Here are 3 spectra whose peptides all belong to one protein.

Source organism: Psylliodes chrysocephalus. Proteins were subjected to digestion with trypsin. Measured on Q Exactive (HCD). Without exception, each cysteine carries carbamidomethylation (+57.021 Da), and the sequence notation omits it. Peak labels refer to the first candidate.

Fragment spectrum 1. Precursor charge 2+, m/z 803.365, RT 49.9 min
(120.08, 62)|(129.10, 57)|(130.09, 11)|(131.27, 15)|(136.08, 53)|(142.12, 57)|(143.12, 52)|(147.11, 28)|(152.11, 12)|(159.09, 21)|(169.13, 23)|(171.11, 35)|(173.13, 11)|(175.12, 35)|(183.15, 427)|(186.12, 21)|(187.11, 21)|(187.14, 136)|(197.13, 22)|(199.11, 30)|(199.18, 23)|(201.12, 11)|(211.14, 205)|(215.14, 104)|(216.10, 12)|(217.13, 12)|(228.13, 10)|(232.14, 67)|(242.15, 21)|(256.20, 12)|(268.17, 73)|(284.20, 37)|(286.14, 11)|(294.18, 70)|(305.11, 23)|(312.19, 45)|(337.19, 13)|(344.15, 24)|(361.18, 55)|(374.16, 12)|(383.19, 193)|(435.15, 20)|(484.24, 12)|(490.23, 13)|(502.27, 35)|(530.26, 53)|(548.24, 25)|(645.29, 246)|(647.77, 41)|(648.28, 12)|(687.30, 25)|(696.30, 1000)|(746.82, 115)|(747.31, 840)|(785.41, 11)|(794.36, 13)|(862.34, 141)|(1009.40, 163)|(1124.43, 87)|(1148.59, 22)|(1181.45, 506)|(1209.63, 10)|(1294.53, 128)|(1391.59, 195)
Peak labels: 175.12 y1, 232.14 y2, 361.18 y3, 747.31 y6, 862.34 y7, 1009.40 y8, 1124.43 y9, 1181.45 y10, 1294.53 y11, 647.77 y11²⁺, 1391.59 y12, 696.30 y12²⁺, 746.82 y13²⁺, 215.14 b2, 312.19 b3, 687.30 y12-H2O²⁺, 197.13 b2-H2O, 294.18 b3-H2O, 187.14 a2, 284.20 a3, 794.36 parent-H2O²⁺, 143.12 internal LG-CO, 171.11 internal LG, 183.15 internal PL-CO, 199.11 internal TP, 211.14 internal PL, 268.17 internal PLG, 286.14 internal LGD, 383.19 internal PLGD, 435.15 internal GDFD, 530.26 internal PLGDF, 645.29 internal PLGDFD, 120.08 imm. F
Proposed sequence: ITPLGDFDPCEEGR
Posterior probability: 99%

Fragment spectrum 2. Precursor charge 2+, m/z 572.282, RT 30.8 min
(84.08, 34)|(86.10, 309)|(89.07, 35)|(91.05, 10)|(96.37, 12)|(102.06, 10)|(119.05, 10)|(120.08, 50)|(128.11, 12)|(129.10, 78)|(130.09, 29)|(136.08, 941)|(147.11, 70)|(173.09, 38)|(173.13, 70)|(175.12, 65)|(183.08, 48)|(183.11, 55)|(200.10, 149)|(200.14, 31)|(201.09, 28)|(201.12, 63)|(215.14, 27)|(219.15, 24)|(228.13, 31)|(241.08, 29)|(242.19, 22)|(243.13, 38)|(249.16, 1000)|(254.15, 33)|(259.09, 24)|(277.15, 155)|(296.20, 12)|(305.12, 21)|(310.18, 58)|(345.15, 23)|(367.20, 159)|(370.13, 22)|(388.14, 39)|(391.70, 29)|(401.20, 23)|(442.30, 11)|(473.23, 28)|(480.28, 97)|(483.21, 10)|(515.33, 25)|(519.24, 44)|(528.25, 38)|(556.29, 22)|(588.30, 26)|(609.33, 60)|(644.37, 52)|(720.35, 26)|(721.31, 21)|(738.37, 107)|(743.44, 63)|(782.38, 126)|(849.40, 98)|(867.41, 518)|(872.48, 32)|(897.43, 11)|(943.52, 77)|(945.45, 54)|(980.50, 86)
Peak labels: 147.11 y1, 310.18 y2, 367.20 y3, 480.28 y4, 609.33 y5, 738.37 y6, 867.41 y7, 980.50 y8, 277.15 b2, 129.10 y1-H2O, 130.09 y1-NH3, 720.35 y6-H2O, 849.40 y7-H2O, 249.16 a2, 215.14 internal IE-CO, 241.08 internal EE-H2O, 243.13 internal IE, 259.09 internal EE, 370.13 internal EEE-H2O, 388.14 internal EEE, 84.08 imm. K-NH3, 86.10 imm. L/I, 102.06 imm. E, 136.08 imm. Y
Proposed sequence: YIEEELGYK
Posterior probability: 99%
Likely interfering peptide: VTAEVELQVR (2+, m/z 572.32): 175.12 y1, 201.12 b2, 401.20 b4, 515.33 y4, 644.37 y5, 743.44 y6, 872.48 y7, 943.52 y8

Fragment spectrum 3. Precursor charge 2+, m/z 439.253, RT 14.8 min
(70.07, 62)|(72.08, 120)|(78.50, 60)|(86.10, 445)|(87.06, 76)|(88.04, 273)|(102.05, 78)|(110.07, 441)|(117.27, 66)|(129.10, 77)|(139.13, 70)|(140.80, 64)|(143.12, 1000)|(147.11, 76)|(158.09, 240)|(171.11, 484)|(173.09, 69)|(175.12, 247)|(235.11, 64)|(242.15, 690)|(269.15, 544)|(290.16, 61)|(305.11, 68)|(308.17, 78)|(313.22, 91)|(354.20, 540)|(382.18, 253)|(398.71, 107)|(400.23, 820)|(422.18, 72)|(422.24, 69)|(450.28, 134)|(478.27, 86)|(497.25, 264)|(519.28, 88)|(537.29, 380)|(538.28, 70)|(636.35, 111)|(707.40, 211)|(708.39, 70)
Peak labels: 175.12 y1, 400.23 y3, 537.29 y4, 269.15 y4²⁺, 636.35 y5, 707.40 y6, 354.20 y6²⁺, 171.11 b2, 242.15 b3, 478.27 b5, 158.09 y1-NH3, 519.28 y4-H2O, 143.12 a2, 450.28 a5, 308.17 internal AVH, 70.07 imm. P, 72.08 imm. V, 86.10 imm. L/I, 110.07 imm. H
Proposed sequence: GIAVHPQR
Posterior probability: 99%

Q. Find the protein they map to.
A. Nidogen (PSYICH_LOCUS5710, A0A9P0GBN4).

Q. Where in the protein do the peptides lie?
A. ITPLGDFDPCEEGR (523-536), YIEEELGYK (959-967), GIAVHPQR (1154-1161).

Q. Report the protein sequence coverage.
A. 2% of the protein: 31 of 1342 residues.